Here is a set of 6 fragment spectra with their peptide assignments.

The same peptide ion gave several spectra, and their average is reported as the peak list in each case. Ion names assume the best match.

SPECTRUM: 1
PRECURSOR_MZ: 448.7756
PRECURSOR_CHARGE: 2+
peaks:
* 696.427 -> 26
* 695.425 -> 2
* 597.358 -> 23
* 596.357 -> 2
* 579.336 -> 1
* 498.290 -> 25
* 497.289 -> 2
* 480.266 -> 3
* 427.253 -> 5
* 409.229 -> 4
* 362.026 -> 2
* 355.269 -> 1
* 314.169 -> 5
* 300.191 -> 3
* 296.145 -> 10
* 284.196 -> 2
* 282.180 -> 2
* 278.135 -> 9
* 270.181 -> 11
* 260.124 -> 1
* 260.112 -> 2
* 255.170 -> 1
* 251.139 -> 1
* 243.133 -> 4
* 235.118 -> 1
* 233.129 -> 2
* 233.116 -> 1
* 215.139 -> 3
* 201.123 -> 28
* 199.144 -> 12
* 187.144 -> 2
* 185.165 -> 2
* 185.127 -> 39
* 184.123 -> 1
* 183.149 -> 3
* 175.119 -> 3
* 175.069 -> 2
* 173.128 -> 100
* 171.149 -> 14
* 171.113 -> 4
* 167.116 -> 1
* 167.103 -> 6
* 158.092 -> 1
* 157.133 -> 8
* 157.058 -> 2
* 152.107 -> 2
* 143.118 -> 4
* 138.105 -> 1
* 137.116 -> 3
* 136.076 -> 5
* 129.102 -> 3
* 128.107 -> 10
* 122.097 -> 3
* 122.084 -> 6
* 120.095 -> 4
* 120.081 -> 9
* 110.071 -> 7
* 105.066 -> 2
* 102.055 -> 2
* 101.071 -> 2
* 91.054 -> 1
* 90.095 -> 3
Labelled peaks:
* 185.127 = y_1 +R[+10.0083]
* 314.169 = y_2 +E
* 427.253 = y_3 +I
* 498.290 = y_4 +A
* 597.358 = y_5 +V
* 696.427 = y_6 +V
* 201.123 = b_2 +SI
* 300.191 = b_3 +V
* 167.116 = y_1-H2O
* 282.180 = b_3-H2O
* 173.128 = a_2
* 143.118 = internal VA-CO
* 171.113 = internal VA
* 171.149 = internal VV-CO
* 199.144 = internal VV
* 215.139 = internal IE-CO
* 243.133 = internal IE
* 270.181 = internal VVA
* 284.196 = internal VAI
* 102.055 = immonium E
Rank 1: SIVVAIER[+10.0083] (confidence 99%)

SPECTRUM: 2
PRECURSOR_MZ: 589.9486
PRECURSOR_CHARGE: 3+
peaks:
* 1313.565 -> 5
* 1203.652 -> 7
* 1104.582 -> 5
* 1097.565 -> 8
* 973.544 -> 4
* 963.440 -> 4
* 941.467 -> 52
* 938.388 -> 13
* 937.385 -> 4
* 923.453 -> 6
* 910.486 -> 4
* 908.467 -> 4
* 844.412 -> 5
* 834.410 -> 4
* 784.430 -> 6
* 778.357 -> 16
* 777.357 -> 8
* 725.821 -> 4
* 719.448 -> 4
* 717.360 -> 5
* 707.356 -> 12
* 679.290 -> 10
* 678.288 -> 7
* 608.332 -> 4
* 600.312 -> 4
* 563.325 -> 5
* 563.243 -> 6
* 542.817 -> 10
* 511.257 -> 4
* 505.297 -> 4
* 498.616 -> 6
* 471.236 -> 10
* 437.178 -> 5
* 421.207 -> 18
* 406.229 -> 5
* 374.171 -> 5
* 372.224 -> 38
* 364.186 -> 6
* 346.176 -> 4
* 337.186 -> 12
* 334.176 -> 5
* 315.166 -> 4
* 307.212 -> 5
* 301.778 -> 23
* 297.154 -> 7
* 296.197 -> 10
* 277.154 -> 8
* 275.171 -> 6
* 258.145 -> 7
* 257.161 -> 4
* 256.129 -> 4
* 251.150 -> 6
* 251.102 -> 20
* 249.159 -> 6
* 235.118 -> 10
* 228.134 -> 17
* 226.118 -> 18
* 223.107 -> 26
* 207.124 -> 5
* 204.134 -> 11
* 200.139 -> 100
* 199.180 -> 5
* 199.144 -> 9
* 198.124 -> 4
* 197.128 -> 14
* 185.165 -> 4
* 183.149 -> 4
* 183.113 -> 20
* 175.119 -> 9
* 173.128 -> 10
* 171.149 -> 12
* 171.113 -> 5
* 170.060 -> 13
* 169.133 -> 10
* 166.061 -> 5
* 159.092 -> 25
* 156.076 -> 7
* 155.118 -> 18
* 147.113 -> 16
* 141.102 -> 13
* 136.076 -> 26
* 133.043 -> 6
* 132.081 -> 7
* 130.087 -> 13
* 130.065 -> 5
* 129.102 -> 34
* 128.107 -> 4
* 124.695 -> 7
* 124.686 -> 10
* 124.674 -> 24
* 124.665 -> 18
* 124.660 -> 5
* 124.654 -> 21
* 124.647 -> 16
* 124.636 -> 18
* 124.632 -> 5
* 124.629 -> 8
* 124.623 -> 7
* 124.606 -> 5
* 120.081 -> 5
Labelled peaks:
* 147.113 = y_1 +K
* 204.134 = y_2 +G
* 406.229 = y_4 +TT
* 505.297 = y_5 +V
* 707.356 = y_7 +SD
* 844.412 = y_8 +H
* 941.467 = y_9 +P
* 471.236 = y_9²⁺
* 1097.565 = y_11 +GV
* 228.134 = b_2 +NI
* 315.166 = b_3 +S
* 129.102 = y_1-H2O
* 130.087 = y_1-NH3
* 923.453 = y_9-H2O
* 297.154 = b_3-H2O
* 200.139 = a_2
* 437.178 = internal PHSD
* 136.076 = immonium Y
Rank 1: NISY[+79.9663]LGVPHSDVTTGK (confidence 95%)

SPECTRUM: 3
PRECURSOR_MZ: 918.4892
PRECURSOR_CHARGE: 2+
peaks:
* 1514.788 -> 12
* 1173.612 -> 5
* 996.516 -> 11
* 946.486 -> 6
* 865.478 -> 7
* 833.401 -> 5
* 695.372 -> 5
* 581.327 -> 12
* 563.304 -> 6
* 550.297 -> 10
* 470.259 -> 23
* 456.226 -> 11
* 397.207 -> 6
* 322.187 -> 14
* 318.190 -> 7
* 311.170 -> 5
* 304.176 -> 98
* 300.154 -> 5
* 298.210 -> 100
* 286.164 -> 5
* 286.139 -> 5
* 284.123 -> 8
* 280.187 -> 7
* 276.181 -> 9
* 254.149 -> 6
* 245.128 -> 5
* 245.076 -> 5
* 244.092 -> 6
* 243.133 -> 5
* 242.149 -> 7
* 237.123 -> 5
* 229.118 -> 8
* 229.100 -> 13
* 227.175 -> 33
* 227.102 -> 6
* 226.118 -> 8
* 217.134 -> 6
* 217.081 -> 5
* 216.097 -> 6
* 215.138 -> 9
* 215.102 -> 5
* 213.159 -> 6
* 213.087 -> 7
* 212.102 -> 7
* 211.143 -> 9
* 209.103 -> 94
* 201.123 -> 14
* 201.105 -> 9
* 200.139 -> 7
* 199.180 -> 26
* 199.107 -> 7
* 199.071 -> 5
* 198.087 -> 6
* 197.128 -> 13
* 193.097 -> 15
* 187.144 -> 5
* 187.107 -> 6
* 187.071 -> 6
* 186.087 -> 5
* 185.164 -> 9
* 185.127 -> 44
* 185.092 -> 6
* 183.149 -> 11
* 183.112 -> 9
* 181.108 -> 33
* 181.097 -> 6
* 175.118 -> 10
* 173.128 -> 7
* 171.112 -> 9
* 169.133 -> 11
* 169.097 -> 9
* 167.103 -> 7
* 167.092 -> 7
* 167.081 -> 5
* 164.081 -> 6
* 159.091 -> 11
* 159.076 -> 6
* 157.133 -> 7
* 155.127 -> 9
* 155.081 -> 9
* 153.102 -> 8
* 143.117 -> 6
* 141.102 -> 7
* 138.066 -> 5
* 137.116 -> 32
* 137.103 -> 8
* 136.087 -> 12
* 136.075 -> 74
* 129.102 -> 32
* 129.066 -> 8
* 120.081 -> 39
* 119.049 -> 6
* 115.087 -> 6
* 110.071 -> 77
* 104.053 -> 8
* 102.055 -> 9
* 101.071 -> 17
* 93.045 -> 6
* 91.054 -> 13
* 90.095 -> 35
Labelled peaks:
* 185.127 = y_1 +R[+10.0083]
* 298.210 = y_2 +I
* 470.259 = y_4 +GD
* 833.401 = y_7 +TFD
* 946.486 = y_8 +L
* 1173.612 = y_10 +NI
* 1514.788 = y_13 +PMI
* 209.103 = b_2 +HA
* 322.187 = b_3 +L
* 304.176 = b_3-H2O
* 181.108 = a_2
* 183.149 = internal LP-CO
* 187.144 = internal LT-CO
* 197.128 = internal LT-H2O
* 199.180 = internal IL-CO
* 201.105 = internal PM-CO
* 201.123 = internal DI-CO
* 211.143 = internal LP
* 215.138 = internal LT
* 217.134 = internal MI-CO
* 227.175 = internal IL
* 229.100 = internal PM
* 229.118 = internal DI
* 245.128 = internal MI
* 286.139 = internal GDI
* 456.226 = internal PMIN
* 104.053 = immonium M
* 110.071 = immonium H
* 120.081 = immonium F
Rank 1: HALPMINILTFDGDIR[+10.0083] (confidence 99%)

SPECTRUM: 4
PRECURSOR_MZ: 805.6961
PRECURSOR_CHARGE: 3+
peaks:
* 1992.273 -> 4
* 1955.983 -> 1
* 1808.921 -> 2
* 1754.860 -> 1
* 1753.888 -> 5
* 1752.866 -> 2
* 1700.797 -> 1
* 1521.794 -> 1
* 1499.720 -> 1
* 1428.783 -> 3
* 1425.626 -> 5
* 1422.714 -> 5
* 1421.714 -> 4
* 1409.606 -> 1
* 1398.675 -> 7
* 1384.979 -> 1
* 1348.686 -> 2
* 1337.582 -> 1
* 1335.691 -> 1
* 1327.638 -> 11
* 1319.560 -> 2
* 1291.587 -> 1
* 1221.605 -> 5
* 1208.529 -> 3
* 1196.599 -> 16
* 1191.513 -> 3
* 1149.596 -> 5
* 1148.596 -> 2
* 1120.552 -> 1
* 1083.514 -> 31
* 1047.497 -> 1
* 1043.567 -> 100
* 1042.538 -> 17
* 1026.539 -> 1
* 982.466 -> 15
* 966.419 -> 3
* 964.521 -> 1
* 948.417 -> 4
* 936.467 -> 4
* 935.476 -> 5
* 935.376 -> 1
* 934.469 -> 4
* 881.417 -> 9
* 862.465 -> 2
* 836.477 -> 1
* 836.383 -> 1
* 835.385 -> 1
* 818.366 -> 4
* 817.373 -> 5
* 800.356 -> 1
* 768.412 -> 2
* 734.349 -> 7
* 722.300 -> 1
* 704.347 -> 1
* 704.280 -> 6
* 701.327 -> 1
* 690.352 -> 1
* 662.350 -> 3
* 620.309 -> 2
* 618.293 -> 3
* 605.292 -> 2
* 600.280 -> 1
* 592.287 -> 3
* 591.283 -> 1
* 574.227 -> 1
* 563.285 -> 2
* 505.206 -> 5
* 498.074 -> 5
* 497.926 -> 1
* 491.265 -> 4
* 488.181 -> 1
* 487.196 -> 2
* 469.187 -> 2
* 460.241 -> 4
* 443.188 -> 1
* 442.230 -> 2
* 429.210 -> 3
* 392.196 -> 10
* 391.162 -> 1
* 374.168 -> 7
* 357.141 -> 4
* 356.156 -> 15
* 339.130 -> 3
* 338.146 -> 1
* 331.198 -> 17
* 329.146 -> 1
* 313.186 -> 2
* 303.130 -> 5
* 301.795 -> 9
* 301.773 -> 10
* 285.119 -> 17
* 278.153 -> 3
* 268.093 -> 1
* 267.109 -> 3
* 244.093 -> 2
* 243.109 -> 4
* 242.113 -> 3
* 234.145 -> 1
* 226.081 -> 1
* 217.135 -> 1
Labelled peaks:
* 278.153 = y_2 +MK
* 392.196 = y_3 +N
* 491.265 = y_4 +V
* 620.309 = y_5 +E
* 734.349 = y_6 +N
* 881.417 = y_7 +F
* 982.466 = y_8 +T
* 1083.514 = y_9 +T
* 1196.599 = y_10 +L
* 1327.638 = y_11 +M
* 1398.675 = y_12 +A
* 836.383 = b_7
* 391.162 = internal FNE
Rank 1: LLEAKNS[+79.9663]T[+79.9663]AMLTTFNEVNMK (confidence 99%)

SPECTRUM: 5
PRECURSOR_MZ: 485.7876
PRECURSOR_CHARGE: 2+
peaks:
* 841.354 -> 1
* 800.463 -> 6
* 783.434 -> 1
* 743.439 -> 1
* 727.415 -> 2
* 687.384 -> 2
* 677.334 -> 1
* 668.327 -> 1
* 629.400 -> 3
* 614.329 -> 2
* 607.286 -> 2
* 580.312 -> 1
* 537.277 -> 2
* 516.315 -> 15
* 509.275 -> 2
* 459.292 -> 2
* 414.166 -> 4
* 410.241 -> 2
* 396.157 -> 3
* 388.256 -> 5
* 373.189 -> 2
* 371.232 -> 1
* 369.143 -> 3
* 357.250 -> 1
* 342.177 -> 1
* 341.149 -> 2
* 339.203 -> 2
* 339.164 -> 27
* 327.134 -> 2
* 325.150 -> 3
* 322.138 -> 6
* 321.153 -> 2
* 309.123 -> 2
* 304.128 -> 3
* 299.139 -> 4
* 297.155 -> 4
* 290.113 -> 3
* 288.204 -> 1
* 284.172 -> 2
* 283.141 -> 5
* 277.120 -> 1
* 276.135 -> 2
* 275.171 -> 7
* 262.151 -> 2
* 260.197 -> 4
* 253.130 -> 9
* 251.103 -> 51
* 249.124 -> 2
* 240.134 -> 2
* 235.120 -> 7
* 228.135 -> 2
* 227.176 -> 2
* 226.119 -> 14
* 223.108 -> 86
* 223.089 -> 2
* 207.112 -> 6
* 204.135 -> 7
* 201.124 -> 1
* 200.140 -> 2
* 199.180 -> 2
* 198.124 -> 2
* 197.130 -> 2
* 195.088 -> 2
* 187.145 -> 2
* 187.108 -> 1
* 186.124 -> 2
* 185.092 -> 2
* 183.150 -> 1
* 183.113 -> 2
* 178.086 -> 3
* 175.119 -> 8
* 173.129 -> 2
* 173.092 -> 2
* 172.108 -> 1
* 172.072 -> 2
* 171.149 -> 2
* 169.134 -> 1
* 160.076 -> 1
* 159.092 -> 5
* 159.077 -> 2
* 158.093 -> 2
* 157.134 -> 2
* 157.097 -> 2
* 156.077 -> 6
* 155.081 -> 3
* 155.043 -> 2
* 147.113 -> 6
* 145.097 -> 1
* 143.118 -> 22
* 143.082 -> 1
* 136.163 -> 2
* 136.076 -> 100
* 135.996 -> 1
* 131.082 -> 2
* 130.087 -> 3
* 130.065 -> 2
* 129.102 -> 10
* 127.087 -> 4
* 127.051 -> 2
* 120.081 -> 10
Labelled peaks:
* 147.113 = y_1 +K
* 204.135 = y_2 +G
* 275.171 = y_3 +A
* 388.256 = y_4 +L
* 459.292 = y_5 +A
* 516.315 = y_6 +G
* 629.400 = y_7 +I
* 743.439 = y_8 +N
* 800.463 = y_9 +G
* 228.135 = b_3 +GLG
* 342.177 = b_4 +N
* 129.102 = y_1-H2O
* 130.087 = y_1-NH3
* 186.124 = y_2-H2O
* 187.108 = y_2-NH3
* 371.232 = y_4-NH3
* 783.434 = y_9-NH3
* 325.150 = b_4-NH3
* 143.118 = a_2
* 200.140 = a_3
Rank 1: GLGNIGALAGK (confidence 99%)

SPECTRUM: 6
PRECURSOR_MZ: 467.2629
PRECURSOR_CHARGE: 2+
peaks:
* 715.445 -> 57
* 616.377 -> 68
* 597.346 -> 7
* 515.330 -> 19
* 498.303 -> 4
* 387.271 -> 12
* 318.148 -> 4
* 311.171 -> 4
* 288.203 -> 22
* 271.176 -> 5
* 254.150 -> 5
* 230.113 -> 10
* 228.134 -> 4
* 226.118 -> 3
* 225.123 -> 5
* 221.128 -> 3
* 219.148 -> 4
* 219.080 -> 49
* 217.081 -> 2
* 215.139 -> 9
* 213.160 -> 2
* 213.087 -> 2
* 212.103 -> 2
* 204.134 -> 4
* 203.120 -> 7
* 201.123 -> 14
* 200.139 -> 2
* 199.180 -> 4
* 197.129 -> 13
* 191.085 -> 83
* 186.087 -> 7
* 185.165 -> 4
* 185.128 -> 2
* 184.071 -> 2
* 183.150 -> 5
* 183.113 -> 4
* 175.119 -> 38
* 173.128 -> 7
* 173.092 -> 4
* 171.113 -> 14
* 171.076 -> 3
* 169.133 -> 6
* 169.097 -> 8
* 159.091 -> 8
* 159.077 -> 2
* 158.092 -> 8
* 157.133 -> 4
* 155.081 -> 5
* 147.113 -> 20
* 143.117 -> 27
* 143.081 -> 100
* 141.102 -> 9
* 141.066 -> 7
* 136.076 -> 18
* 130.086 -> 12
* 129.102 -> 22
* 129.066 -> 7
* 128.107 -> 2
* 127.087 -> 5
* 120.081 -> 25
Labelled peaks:
* 175.119 = y_1 +R
* 288.203 = y_2 +L
* 387.271 = y_3 +V
* 515.330 = y_4 +Q
* 616.377 = y_5 +T
* 715.445 = y_6 +V
* 219.080 = b_2 +SM
* 318.148 = b_3 +V
* 158.092 = y_1-NH3
* 271.176 = y_2-NH3
* 498.303 = y_4-NH3
* 191.085 = a_2
* 173.128 = internal VT-CO
* 183.113 = internal VT-H2O
* 185.165 = internal VL-CO
* 200.139 = internal QV-CO
* 201.123 = internal VT
* 212.103 = internal TQ-H2O
* 213.160 = internal VL
* 228.134 = internal QV
* 230.113 = internal TQ
Rank 1: SMVTQVLR (confidence 99%)

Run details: organism=Escherichia coli. Fragmentation method: HCD.